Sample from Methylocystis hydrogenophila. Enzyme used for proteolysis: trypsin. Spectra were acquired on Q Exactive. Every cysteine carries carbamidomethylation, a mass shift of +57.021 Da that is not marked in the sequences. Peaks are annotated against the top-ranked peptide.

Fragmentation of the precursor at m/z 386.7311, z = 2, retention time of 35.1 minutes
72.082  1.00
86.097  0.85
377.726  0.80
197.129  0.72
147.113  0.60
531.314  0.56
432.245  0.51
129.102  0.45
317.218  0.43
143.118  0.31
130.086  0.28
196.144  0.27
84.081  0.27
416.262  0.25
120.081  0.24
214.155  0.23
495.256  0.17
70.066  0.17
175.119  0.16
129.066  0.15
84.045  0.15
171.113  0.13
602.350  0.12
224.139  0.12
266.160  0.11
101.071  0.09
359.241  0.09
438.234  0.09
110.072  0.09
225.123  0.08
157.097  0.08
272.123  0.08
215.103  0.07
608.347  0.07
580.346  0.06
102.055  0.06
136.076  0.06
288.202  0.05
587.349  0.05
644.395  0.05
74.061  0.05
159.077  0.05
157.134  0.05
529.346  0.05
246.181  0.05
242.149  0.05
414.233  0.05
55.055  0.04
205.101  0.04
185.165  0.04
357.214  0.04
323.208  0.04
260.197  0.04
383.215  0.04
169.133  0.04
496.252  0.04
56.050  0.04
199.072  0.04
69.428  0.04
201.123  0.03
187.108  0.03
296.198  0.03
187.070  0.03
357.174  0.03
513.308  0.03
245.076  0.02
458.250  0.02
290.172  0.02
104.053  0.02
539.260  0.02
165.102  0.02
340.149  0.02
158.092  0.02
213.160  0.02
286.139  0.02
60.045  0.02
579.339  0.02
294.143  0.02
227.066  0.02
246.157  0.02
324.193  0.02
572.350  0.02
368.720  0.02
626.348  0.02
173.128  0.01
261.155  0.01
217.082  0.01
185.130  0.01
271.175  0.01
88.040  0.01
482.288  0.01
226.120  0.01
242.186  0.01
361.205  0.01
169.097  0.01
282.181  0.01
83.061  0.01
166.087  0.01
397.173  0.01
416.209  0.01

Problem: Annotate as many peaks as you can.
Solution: 147.113 [y1+], 260.197 [y2+], 317.218 [y3+], 432.245 [y4+], 531.314 [y5+], 266.160 [y5++], 644.395 [y6+], 242.149 [b2+], 626.348 [b6+], 129.102 [y1-H2O+], 130.086 [y1-NH3+], 242.186 [y2-H2O+], 414.233 [y4-H2O+], 513.308 [y5-H2O+], 224.139 [b2-H2O+], 225.123 [b2-NH3+], 323.208 [b3-H2O+], 324.193 [b3-NH3+], 438.234 [b4-H2O+], 495.256 [b5-H2O+], 101.071 [a1+], 214.155 [a2+], 377.726 [precursor-H2O++], 143.118 [int(GL-CO)], 171.113 [int(GL)], 185.165 [int(IV-CO)], 187.108 [int(VD-CO)], 213.160 [int(IV)], 215.103 [int(VD)], 272.123 [int(VDG)], 286.139 [int(DGL)], 72.082 [Imm-V], 84.045 [Imm-Q-NH3], 84.081 [Imm-K-NH3], 86.097 [Imm-L/I], 88.040 [Imm-D]

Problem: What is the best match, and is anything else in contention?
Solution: QIVDGLK, confident, 99%

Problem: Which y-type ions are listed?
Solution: y1, y2, y3, y4, y5 and y6.